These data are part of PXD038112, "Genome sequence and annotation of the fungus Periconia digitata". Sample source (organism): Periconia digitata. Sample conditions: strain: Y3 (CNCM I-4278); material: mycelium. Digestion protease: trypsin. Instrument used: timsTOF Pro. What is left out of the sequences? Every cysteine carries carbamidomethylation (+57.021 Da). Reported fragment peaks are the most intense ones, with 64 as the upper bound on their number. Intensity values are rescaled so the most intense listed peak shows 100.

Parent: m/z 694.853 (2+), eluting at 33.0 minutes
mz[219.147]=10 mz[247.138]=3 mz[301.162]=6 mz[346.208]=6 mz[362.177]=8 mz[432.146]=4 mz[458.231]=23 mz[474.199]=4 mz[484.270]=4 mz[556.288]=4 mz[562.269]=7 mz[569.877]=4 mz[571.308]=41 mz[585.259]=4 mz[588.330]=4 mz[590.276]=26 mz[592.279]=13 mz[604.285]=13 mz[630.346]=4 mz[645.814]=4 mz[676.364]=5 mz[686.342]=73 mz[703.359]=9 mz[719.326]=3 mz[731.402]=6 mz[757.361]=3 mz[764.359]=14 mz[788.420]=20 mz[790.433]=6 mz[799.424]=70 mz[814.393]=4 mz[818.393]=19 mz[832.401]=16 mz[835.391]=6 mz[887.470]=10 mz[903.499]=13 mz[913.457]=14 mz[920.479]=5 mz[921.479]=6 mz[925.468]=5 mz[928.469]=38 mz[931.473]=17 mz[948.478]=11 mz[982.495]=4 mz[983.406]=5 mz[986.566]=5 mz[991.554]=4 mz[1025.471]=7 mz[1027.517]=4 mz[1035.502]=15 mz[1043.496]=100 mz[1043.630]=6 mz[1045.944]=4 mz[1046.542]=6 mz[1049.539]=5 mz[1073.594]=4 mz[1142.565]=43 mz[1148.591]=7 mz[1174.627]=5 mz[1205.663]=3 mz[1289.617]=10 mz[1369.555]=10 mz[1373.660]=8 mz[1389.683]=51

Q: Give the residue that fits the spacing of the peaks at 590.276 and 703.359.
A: A difference of 113.083 is observed; it matches leucine or isoleucine (L/I), residue mass 113.084.

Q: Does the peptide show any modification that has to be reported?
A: No, none to report.

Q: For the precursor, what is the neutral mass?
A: Evaluating 2 × (m/z − 1.00728) gives 1387.691 Da.

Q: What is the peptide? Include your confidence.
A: VFVDELDLPADR 99%

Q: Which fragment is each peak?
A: {"219.147": "a2", "247.138": "b2", "346.208": "b3", "458.231": "y4", "571.308": "y5", "590.276": "b5", "686.342": "y6", "703.359": "b6", "799.424": "y7", "818.393": "b7", "913.457": "b8-H2O", "928.469": "y8", "931.473": "b8", "1025.471": "y9-H2O", "1043.496": "y9", "1142.565": "y10", "1289.617": "y11"}
Probably mixed in: NQISLAEMITDR (2+, m/z 695.85): y6 764.359, y7 835.391, y8 948.478, y9 1035.502, y10 1148.591